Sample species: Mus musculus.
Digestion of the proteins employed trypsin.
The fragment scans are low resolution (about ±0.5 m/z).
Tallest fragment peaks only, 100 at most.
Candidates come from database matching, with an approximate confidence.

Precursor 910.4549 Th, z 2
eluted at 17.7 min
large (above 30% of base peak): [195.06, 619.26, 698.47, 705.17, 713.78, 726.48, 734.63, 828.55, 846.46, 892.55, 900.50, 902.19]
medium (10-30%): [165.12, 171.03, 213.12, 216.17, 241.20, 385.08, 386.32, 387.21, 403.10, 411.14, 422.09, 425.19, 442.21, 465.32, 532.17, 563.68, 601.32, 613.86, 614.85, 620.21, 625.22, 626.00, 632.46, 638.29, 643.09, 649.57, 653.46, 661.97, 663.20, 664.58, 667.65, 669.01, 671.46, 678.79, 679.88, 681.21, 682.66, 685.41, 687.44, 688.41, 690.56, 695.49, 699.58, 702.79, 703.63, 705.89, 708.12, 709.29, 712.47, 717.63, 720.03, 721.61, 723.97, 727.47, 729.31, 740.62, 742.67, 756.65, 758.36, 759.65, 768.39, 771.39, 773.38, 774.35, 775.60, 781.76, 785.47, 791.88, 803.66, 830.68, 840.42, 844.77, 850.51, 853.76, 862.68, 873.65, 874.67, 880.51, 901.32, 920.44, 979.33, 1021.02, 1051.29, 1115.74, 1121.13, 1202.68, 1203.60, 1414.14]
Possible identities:
  (ac)-SESGSKSSQPLASKQEK (very high, 99%)
Mods: acetylation on the N-terminus; Elemental formula: C74H126N22O31; Monoisotopic mass: 1818.8959 Da; Share of listed intensity explained: 20%; Cleavages seen: 8 of 16; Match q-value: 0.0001; Precursor neutral mass: 1818.895 Da; Residues whose order the peaks leave open: S1-G4, S5-K6, S8-Q9, K14-K17
Peak identities: 241.20 = b2-18, 385.08 = b4-18, 387.21 = y3-17, 403.10 = b4, 532.17 = y4, 619.26 = y5, 687.44 = b7-18, 690.56 = y6, 705.17 = b7, 774.35 = b8-18, 785.47 = y7-18, 803.66 = y7, 900.50 = y8, 901.32 = y8 iso1, 920.44 = b9, 1115.74 = y10, 1202.68 = y11